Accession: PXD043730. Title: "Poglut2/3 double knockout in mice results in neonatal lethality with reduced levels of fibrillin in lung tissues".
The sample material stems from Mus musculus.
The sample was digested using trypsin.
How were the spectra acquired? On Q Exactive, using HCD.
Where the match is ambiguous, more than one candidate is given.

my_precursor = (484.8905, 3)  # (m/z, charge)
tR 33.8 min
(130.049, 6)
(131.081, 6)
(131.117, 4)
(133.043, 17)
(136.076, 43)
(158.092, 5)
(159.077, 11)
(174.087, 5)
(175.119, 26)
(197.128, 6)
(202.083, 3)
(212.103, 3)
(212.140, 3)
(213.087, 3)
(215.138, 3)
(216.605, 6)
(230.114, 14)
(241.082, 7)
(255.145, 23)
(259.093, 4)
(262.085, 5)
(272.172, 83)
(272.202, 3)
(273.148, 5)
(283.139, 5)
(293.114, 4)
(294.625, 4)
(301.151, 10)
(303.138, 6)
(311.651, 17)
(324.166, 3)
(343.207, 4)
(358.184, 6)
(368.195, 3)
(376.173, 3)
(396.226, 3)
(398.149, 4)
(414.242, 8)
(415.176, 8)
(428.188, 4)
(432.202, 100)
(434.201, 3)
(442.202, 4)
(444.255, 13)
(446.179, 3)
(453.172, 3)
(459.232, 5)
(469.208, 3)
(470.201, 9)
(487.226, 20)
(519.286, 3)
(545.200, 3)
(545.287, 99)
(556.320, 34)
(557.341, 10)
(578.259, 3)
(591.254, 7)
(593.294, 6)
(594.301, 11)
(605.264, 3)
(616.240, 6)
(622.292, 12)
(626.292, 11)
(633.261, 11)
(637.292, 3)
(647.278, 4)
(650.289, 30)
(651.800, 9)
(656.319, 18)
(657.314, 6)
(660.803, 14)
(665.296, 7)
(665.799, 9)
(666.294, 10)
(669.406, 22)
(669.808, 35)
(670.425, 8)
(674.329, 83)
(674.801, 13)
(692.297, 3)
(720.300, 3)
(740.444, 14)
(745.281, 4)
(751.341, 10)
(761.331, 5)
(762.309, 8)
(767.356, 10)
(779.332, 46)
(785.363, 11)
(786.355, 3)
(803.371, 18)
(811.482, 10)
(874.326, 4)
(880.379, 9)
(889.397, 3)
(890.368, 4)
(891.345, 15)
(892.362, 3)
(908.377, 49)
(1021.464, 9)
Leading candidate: NSREYEELC(+57.02)PR
How sure: confident, 99%
Mods: carbamidomethylation on C9
Chemical formula: C59H93N19O22S
Precursor error: +2.3 ppm
Explained intensity: 69%
Backbone bonds with an ion: 10 of 10
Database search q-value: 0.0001
Taxon: Mus musculus
Order not fixed by the main ion series: none
Fragment matches:
- y1 +R, 175.119
- y2 +P, 272.172
- y3 +C(+57.02), 432.202
- y3++, 216.605
- y4 +L, 545.287
- y4++, 273.148
- y5 +E, 674.329
- y6 +E, 803.371
- y9++ +REY, 626.292
- y10++ +S, 669.808
- b2 +NS, 202.083
- b3 +R, 358.184
- b4 +E, 487.226
- b5 +Y, 650.289
- b6 +E, 779.332
- b7 +E, 908.377
- b8 +L, 1021.464
- b9++ +C(+57.02), 591.254
- y1-NH3, 158.092
- y2-NH3, 255.145
- y3-NH3, 415.176
- y5-H2O, 656.319
- y6-H2O, 785.363
- y10-H2O++, 660.803
- b4-NH3, 470.201
- b5-NH3, 633.261
- b6-NH3, 762.309
- b7-H2O, 890.368
- b7-NH3, 891.345
- b7-NH3++, 446.179
- a2, 174.087
- a4, 459.232
- a5, 622.292
- a6, 751.341
- a7, 880.379
- int. EE-H2O, 241.082
- int. EE, 259.093
- int. EY, 293.114
- int. REYE, 578.259
- immonium C(cam), 133.043
- immonium Y, 136.076